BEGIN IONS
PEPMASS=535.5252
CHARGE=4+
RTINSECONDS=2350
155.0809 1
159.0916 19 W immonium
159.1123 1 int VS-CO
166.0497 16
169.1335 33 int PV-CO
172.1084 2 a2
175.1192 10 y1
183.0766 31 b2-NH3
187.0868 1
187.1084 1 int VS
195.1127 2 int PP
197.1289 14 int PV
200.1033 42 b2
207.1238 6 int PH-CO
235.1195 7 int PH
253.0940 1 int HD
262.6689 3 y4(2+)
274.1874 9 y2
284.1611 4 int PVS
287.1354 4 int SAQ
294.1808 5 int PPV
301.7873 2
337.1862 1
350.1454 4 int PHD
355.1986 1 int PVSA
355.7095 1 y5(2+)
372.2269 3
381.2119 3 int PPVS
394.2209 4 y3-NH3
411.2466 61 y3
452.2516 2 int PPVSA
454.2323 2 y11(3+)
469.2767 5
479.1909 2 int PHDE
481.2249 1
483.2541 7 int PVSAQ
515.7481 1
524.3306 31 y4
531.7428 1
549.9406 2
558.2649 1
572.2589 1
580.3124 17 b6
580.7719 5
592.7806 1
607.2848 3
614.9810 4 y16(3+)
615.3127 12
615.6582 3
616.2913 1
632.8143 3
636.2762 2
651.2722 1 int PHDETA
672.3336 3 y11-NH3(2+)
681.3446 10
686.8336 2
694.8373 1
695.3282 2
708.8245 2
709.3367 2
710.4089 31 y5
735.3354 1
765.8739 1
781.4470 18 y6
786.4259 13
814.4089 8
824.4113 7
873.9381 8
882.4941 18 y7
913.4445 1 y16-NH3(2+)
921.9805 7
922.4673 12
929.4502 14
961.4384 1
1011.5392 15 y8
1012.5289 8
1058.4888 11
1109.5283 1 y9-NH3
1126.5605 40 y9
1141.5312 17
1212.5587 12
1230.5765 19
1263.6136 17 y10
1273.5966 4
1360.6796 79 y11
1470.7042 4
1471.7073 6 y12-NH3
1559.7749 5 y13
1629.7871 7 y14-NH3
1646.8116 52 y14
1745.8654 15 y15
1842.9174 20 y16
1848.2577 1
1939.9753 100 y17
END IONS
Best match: AQPPVSAQPHDETAWIHVR
Probability correct: 99%
Precursor error: +2.8 ppm
Share of listed intensity explained: 76%
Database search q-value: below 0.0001
Protein: K Homology domain-containing protein (SMACR_04885, A0A8S8ZYY1)
Position in protein: 110-128
Protein's organism: Sordaria macrospora
Observed mass: 2138.072 Da
Residues whose order the peaks leave open: A1-Q2, A7-Q8

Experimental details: The sample material stems from Sordaria macrospora. Proteins were digested with trypsin.